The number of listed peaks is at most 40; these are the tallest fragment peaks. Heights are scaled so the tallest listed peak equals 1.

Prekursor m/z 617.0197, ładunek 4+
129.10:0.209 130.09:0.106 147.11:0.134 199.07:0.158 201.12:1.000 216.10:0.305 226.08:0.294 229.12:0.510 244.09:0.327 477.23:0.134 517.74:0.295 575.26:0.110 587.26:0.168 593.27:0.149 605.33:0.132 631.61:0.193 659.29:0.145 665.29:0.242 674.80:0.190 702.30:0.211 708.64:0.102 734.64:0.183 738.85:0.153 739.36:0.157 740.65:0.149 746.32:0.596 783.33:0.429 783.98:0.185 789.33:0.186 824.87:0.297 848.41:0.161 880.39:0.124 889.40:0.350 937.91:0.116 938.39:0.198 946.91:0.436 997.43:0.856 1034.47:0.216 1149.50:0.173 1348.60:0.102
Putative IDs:
1. VENETDEGDKAQDGENEKNSEK | 0.99
Modifications: none
Calculated monoisotopic mass: 2464.0474 Da
Backbone bonds with an ion: 14 of 21
Protein's organism: Homo sapiens
Precursor neutral mass: 2464.050 Da
Fragment matches:
ion	m/z
y1 +K	147.11
y4 +NSE	477.23
y5 +K	605.33
y7 +NE	848.41
y9 +GE	1034.47
y9++	517.74
y10 +D	1149.50
y10++	575.26
y12 +AQ	1348.60
y12++	674.80
y13++ +K	738.85
y15++ +GD	824.87
y16++ +E	889.40
y16+++	593.27
y17++ +D	946.91
y17+++	631.61
y18++ +T	997.43
y18+++	665.29
y20+++ +NE	746.32
y21+++ +E	789.33
b2 +VE	229.12
y1-H2O	129.10
y1-NH3	130.09
y16-H2O++	880.39
y17-H2O++	937.91
y17-NH3++	938.39
a2	201.12
internal-EN-CO	216.10
internal-EN-H2O	226.08
internal-EN	244.09

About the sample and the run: The sample derives from Homo sapiens. The sample was digested using trypsin. Spectra were acquired by HCD fragmentation.